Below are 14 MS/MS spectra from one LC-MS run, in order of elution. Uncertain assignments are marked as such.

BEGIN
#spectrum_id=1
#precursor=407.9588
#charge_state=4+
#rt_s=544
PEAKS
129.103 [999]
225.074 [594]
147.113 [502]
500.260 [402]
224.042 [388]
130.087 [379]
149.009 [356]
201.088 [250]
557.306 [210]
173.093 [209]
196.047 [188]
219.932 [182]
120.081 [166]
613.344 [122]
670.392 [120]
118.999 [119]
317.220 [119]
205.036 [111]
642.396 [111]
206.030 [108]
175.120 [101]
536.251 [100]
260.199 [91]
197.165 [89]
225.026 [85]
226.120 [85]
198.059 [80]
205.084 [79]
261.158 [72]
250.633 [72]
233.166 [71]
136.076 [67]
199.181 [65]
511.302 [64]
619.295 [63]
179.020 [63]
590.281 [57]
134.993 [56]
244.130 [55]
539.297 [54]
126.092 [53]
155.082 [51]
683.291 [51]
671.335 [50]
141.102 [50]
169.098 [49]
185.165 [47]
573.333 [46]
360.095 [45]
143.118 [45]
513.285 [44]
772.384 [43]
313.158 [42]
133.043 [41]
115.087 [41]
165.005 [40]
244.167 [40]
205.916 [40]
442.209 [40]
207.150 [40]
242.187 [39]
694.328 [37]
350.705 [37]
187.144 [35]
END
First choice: unassigned

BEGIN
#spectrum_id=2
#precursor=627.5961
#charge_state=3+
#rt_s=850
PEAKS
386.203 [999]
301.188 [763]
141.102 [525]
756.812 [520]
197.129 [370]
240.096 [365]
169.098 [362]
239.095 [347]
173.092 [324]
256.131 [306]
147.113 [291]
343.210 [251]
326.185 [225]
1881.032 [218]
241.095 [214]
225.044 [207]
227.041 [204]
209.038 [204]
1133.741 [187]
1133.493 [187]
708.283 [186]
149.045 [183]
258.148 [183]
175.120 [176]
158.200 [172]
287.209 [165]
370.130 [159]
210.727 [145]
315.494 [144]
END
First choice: no reliable match

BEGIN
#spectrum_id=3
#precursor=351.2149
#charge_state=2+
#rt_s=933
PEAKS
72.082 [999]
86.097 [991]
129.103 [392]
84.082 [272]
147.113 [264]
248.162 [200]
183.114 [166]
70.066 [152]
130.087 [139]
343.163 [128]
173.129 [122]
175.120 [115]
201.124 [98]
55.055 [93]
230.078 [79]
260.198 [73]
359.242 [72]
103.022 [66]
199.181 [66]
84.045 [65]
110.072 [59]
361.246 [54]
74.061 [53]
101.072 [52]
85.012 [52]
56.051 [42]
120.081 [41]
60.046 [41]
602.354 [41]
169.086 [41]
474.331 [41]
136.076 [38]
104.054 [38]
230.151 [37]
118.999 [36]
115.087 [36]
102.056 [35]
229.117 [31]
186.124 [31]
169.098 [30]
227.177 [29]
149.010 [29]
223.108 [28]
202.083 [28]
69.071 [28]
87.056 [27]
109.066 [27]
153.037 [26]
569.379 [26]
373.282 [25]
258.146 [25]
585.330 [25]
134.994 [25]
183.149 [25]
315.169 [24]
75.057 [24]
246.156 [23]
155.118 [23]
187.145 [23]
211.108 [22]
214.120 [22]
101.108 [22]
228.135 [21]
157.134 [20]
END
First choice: unassigned

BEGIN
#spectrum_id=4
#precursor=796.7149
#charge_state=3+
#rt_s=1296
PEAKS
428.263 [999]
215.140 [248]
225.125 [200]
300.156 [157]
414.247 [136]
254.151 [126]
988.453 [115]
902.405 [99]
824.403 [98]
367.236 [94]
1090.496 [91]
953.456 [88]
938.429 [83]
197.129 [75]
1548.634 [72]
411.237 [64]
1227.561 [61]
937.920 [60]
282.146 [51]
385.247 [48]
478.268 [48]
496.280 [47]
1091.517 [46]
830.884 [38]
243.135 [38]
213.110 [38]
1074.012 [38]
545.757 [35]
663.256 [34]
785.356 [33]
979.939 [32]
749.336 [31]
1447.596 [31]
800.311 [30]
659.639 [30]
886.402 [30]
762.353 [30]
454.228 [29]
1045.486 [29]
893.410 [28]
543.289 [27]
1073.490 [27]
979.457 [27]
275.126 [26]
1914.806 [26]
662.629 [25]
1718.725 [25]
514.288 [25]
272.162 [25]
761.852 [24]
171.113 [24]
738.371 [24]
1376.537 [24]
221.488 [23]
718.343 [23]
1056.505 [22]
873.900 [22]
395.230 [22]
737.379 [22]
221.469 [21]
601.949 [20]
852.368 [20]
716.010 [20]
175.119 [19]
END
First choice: no confident match

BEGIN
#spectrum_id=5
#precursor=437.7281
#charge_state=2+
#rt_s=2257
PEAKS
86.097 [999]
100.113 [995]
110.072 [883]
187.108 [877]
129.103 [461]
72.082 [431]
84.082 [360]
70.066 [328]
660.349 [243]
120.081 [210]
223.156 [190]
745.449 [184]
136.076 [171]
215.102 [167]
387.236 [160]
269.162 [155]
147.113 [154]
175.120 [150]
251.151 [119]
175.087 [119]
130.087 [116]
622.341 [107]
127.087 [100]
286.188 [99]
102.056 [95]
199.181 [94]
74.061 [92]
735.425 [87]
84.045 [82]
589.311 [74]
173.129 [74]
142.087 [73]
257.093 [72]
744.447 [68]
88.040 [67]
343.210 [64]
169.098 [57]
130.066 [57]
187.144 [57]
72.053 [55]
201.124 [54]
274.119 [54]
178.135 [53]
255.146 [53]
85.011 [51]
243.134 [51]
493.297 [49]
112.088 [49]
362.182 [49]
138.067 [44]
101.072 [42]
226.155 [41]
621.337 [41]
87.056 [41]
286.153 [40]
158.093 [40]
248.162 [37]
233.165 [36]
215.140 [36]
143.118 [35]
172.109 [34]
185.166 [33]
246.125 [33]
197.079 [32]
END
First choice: none found

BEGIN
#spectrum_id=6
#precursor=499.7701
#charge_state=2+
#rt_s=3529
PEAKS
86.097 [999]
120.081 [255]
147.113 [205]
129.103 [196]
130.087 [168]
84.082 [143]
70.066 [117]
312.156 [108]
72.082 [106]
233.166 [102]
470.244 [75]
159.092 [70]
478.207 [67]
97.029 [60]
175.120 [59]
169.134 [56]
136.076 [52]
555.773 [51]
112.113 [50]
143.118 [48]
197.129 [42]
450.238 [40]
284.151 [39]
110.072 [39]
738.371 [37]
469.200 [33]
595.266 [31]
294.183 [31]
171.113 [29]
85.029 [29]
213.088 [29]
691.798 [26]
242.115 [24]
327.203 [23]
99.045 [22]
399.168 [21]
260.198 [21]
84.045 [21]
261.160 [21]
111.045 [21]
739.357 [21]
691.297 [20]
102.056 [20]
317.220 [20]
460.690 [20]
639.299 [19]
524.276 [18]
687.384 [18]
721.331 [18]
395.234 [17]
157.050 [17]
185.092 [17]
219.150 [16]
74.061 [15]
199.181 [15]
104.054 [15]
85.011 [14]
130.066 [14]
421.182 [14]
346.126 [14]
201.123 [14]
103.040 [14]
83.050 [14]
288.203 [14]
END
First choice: LFVDETFK
How sure: likely
Marked peaks: {"86.097": "immonium L/I", "120.081": "immonium F", "147.113": "y1", "129.103": "y1-H2O", "130.087": "y1-NH3", "84.082": "immonium K-NH3", "72.082": "immonium V", "233.166": "a2", "738.371": "y6", "294.183": "y2", "84.045": "immonium E-H2O", "261.160": "b2", "102.056": "immonium E", "639.299": "y5", "524.276": "y4", "721.331": "y6-NH3", "395.234": "y3", "74.061": "immonium T", "346.126": "DET internal"}

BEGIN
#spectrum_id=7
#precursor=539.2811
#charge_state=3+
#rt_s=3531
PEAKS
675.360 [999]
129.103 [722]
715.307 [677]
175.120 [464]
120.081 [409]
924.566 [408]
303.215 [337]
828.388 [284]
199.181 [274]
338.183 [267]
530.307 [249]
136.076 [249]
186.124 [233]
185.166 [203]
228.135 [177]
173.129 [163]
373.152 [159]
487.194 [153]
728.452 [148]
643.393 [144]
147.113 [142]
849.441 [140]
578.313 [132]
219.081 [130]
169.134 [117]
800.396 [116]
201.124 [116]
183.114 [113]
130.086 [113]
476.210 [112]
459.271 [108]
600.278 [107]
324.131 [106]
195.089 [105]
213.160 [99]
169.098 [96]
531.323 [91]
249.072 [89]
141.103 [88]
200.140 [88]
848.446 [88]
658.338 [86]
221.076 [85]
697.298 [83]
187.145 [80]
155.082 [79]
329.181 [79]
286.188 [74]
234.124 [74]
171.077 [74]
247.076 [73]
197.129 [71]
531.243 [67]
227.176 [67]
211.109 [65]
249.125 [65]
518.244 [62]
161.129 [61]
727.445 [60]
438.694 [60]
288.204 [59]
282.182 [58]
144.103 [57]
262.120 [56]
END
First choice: not identified

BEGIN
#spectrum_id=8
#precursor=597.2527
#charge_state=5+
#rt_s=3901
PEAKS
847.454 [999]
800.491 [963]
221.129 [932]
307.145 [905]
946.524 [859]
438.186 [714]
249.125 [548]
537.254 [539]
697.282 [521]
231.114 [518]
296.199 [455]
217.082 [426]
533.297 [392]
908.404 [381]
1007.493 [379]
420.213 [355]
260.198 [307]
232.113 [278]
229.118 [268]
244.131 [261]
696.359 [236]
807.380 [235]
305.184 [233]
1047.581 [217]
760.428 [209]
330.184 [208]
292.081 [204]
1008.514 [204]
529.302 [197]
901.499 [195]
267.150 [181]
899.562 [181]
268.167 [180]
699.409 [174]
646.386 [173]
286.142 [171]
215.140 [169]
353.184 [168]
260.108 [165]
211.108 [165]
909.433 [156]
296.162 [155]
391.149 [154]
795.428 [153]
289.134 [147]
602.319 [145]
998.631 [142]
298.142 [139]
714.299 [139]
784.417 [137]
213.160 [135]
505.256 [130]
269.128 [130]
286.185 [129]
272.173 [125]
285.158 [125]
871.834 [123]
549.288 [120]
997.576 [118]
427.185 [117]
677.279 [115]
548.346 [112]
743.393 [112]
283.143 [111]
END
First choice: EVSEFDVHHC[Carbamidomethyl]DEC[Carbamidomethyl]DKDALVC[Carbamidomethyl]VMC[Carbamidomethyl]K
How sure: very likely
Elemental formula: C121H188N34O44S5
Precursor error: +5.0 ppm
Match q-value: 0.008
Marked peaks: {"307.145": "y2", "438.186": "y3", "537.254": "y4", "697.282": "y5", "229.118": "b2", "211.108": "b2-H2O", "909.433": "y7", "391.149": "C[Carbamidomethyl]VM internal", "289.134": "y2-H2O", "298.142": "b3-H2O", "269.128": "y4++", "427.185": "b4-H2O"}
Looks chimeric with: FTVSNIIDTGK, charge 2, m/z 597.82; its peaks: b2 249.125, y3 305.184, y4 420.213, y5 533.297, y8 847.454, y9 946.524

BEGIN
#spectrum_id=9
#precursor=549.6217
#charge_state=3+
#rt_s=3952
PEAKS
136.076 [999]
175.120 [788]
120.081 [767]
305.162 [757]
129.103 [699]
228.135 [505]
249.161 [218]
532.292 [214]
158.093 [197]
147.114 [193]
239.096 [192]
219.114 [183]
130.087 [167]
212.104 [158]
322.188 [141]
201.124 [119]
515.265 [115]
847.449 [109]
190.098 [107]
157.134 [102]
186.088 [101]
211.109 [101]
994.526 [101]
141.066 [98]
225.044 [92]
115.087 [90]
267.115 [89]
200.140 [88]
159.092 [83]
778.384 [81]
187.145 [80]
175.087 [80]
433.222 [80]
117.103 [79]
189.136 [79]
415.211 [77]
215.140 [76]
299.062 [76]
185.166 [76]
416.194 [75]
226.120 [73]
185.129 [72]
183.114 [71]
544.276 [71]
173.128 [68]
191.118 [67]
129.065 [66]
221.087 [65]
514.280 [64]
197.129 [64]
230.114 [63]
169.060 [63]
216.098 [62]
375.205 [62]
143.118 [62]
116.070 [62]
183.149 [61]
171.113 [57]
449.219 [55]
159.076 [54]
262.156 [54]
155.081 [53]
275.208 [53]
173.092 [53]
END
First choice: IYGTAFFTNEDLKK
How sure: toss-up
Marked peaks: {"136.076": "immonium Y", "120.081": "immonium F", "129.103": "y1-H2O", "249.161": "a2", "147.114": "y1", "130.087": "y1-NH3", "212.104": "GTA-H2O internal", "847.449": "y7", "994.526": "y8", "230.114": "GTA internal", "275.208": "y2"}

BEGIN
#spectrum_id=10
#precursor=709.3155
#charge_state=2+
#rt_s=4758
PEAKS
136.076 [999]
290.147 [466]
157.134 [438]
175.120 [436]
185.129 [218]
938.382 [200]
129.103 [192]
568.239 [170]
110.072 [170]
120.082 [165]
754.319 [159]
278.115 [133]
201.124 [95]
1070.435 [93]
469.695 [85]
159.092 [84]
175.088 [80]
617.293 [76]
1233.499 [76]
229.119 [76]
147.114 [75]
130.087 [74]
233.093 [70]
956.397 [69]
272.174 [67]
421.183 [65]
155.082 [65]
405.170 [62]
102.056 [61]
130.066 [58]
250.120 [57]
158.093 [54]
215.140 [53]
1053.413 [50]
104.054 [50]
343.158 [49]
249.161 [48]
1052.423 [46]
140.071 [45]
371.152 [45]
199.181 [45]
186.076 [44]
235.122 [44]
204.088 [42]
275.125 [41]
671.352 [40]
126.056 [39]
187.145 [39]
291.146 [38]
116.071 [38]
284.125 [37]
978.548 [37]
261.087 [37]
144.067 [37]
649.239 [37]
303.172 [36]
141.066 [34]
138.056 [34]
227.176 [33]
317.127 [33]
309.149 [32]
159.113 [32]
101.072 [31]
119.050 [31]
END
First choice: SLYNWWYDDR
How sure: very likely
Elemental formula: C67H84N16O19
Precursor error: +4.6 ppm
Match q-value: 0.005
Protein: Hydrazine synthase alpha subunit middle domain-containing protein (BIY37_13110, A0A1V6LWQ0)
Marked peaks: {"136.076": "immonium Y", "290.147": "y2", "175.120": "y1", "568.239": "y4", "754.319": "y5", "201.124": "b2", "159.092": "immonium W", "158.093": "y1-NH3"}

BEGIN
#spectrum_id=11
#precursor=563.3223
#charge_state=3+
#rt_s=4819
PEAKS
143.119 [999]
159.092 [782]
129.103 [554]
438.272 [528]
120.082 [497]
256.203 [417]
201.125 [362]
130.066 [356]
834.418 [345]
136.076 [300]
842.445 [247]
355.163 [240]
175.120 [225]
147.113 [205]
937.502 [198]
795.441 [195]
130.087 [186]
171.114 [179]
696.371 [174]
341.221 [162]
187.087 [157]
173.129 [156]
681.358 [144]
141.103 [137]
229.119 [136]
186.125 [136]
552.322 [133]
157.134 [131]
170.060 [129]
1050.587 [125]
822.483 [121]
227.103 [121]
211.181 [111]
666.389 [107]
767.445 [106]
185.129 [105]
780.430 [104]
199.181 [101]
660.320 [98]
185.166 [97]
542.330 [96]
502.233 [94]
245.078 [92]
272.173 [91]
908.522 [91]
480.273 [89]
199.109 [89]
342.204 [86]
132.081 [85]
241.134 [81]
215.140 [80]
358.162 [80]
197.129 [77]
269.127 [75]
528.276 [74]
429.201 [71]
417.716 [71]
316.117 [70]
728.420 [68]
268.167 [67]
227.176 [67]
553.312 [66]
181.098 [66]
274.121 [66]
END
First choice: ERIEPAVLVEIYTR
How sure: very likely
Elemental formula: C76H126N20O23
Precursor error: +8.6 ppm
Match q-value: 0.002
Protein: Cysteine--tRNA ligase (cysS, Q1PXJ6)
Marked peaks: {"136.076": "immonium Y", "175.120": "y1", "795.441": "b7", "696.371": "b6", "681.358": "y5", "552.322": "y4", "767.445": "a7", "780.430": "y6", "908.522": "b8", "269.127": "b2-NH3", "528.276": "b4"}

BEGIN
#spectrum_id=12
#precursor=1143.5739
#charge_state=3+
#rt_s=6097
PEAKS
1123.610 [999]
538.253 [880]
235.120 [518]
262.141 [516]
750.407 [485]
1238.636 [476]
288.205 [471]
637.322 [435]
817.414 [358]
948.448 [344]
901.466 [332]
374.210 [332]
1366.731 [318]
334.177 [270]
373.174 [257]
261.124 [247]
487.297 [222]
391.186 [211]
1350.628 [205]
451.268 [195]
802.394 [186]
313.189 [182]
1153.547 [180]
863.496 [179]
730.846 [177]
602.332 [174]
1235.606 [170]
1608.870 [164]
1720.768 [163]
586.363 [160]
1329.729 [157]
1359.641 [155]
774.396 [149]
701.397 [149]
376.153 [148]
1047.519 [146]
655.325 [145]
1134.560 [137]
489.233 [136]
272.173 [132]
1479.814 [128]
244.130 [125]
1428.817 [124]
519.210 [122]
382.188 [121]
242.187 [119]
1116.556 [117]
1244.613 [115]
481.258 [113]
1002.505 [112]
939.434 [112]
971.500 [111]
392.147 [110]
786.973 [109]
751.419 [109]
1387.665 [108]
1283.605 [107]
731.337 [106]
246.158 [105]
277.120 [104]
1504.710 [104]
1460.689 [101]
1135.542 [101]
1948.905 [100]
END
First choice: GYLSPHFVTNQDTMEVELKDPYILVFEDK via the M+1 peak
How sure: very likely
Elemental formula: C157H235N35O49S
Marked peaks: {"1123.610": "y9", "538.253": "y4", "235.120": "PH internal", "262.141": "y2", "750.407": "y6", "1238.636": "y10", "637.322": "y5", "901.466": "b8", "374.210": "PYI internal", "1366.731": "y11", "334.177": "b3", "373.174": "y3-H2O", "261.124": "PY internal", "487.297": "PYIL internal", "391.186": "y3", "802.394": "b7", "863.496": "y7", "730.846": "b13++", "1608.870": "y13", "1720.768": "b15", "586.363": "PYILV internal", "1359.641": "b12", "774.396": "a7", "376.153": "DPY internal", "655.325": "b6", "489.233": "DPYI internal", "1479.814": "y12", "244.130": "y2-H2O", "382.188": "PHF internal", "242.187": "LK internal", "1116.556": "b10", "1244.613": "b11", "481.258": "PHFV internal", "1002.505": "b9", "392.147": "FED internal", "1387.665": "b24-NH3++", "277.120": "FE internal", "1460.689": "b13", "1948.905": "b17"}

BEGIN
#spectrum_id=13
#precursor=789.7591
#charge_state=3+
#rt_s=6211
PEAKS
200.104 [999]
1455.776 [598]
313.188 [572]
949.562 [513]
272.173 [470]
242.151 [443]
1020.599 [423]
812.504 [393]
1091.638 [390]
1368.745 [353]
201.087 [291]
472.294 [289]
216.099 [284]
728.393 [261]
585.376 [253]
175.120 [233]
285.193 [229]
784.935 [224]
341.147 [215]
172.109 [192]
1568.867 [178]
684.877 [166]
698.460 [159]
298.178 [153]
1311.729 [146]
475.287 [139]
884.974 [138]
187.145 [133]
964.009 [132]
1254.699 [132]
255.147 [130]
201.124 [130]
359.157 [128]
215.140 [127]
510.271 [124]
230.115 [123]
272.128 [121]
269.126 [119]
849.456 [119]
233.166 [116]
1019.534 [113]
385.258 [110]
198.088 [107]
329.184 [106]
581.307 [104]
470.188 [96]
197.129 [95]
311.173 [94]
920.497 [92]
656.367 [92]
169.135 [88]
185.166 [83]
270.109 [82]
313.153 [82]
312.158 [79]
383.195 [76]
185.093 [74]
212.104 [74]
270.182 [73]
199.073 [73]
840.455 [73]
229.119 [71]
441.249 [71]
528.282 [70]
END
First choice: unidentified

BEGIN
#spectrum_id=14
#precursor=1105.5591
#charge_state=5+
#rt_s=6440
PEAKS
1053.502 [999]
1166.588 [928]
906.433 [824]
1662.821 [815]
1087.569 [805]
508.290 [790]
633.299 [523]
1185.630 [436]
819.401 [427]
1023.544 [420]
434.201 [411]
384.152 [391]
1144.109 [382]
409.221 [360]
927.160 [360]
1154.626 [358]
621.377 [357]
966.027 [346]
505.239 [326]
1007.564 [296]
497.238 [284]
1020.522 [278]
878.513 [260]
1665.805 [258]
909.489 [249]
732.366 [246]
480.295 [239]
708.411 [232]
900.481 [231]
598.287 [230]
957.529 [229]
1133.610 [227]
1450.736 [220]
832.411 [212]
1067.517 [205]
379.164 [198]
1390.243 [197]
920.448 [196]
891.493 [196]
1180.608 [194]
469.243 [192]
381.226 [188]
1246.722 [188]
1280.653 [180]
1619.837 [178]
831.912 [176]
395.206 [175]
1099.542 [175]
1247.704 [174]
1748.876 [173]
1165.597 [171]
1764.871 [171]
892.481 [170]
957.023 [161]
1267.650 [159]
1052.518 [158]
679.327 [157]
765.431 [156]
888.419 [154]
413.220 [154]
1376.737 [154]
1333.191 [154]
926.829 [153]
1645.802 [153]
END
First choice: unassigned

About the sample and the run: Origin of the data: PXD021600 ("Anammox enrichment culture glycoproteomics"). Organisms in this study: Candidatus Kuenenia stuttgartensis and Candidatus Brocadia sapporoensis. Bead-beating lysis, TCA precipitation, reduction/alkylation, trypsin digestion, HLB desalting, optional ZIC glycopeptide enrichment or in-gel digestion; nanoLC C18 on Q Exactive Plus, DDA top10 (MS2 17K or 140K resolution). Sample conditions: material: enrichment culture biomass. Protease: trypsin. The experiment used HCD for fragmentation.